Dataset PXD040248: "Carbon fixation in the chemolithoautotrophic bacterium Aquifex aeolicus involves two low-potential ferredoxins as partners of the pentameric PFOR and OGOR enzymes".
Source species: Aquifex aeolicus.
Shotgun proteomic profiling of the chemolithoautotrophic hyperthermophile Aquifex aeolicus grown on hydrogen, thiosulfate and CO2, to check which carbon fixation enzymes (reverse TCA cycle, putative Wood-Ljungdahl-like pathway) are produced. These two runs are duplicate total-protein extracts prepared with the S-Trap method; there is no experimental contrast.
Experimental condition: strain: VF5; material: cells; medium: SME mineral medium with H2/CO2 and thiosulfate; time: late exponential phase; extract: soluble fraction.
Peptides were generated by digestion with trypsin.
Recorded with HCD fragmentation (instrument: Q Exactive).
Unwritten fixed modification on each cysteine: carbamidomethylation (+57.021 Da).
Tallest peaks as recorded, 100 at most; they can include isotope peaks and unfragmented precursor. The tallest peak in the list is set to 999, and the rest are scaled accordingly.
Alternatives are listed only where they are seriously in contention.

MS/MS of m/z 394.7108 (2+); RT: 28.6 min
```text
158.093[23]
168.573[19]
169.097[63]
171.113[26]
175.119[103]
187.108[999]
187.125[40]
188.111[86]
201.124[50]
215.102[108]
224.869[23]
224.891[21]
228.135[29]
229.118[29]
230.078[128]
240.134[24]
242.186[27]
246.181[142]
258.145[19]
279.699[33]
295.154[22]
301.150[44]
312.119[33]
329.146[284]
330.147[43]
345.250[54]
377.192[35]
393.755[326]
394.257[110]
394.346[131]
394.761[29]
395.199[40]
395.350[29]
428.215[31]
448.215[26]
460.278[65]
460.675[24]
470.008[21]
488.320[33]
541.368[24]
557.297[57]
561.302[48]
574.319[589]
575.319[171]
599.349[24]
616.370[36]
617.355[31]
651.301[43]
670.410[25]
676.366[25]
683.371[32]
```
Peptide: DVNDVVK
Match confidence: 90%
Modified residues: none
Formula: C33H57N9O13
Matched intensity: 63%
Bond coverage: 4 of 6
Protein: Uncharacterized protein aq_271 (aq_271, O66628)
Position in protein: 41-47
Organism: Aquifex aeolicus
Measured neutral mass: 787.407 Da
Order not shown by the fragments: D1-V2, V6-K7
Explained peaks:
y2	246.181
y3	345.250
y4	460.278
y5	574.319
b2	215.102
b3	329.146
y5-NH3	557.297
b3-NH3	312.119
a2	187.108
a3	301.150
int(ND)	230.078
int(VNDV)	428.215
a2+i	188.111
b3+i	330.147
y5+i	575.319